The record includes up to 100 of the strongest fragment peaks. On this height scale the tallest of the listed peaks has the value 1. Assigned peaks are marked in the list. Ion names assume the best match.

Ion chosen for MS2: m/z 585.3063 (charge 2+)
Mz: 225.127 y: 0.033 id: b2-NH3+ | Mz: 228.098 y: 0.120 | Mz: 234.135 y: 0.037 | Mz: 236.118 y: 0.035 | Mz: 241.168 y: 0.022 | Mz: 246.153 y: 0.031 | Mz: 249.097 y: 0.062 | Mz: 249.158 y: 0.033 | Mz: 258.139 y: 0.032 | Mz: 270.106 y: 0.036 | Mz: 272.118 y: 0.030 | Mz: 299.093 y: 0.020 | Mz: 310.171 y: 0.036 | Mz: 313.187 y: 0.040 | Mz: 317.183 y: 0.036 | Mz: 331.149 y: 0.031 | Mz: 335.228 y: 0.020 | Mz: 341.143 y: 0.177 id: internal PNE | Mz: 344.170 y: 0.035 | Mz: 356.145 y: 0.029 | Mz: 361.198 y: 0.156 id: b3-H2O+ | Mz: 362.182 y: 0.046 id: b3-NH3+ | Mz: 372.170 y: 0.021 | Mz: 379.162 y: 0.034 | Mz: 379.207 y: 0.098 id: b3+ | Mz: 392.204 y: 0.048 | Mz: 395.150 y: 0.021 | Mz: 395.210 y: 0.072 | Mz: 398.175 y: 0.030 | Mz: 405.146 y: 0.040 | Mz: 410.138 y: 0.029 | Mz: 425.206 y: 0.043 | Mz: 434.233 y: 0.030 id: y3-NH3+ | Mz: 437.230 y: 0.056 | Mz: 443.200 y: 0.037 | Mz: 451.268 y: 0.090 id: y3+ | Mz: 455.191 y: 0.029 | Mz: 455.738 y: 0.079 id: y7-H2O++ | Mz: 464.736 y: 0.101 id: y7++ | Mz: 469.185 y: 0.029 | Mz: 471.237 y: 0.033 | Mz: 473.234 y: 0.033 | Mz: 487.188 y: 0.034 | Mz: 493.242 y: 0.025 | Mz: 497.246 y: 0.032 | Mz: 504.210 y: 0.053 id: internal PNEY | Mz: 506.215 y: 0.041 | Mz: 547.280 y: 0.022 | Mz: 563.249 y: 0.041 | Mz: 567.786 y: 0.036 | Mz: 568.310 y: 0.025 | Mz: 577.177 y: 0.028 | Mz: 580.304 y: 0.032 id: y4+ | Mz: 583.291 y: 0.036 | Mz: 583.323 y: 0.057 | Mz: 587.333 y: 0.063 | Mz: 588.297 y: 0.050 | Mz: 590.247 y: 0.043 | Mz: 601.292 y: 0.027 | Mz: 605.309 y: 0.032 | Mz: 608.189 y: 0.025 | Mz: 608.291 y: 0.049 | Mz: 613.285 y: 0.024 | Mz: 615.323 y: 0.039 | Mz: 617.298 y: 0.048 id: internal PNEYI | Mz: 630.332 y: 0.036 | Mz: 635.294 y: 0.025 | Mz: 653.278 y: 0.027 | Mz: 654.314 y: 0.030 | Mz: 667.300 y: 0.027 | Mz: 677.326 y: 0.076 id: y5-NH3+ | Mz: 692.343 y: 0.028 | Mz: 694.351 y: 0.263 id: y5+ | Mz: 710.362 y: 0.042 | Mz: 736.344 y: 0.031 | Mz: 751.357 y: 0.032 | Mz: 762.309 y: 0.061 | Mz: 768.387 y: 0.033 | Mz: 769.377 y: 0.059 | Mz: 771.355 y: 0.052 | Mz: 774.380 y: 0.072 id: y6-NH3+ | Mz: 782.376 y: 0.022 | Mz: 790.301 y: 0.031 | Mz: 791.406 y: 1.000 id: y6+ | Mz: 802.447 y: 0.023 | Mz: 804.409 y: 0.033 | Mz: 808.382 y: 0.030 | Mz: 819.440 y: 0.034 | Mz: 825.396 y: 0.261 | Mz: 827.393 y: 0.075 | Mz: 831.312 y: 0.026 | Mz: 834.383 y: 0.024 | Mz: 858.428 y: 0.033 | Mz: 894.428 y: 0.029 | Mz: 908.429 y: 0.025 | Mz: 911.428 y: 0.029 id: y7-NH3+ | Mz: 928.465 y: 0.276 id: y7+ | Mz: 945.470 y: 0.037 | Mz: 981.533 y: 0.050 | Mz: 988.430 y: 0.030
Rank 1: LQHPNEYIR
Match confidence: firm, 99%
Alternatives: none
PTMs: none | Formula: C52H80N16O15 | Precursor mass error: -0.7 ppm | Intensity explained: 45% | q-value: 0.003

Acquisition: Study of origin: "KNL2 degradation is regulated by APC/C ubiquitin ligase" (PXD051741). Organism of origin: Arabidopsis thaliana. Conditions of this sample: extract: IgG bead affinity purification, in-gel tryptic digest. Digest: trypsin. Spectra were acquired on maXis.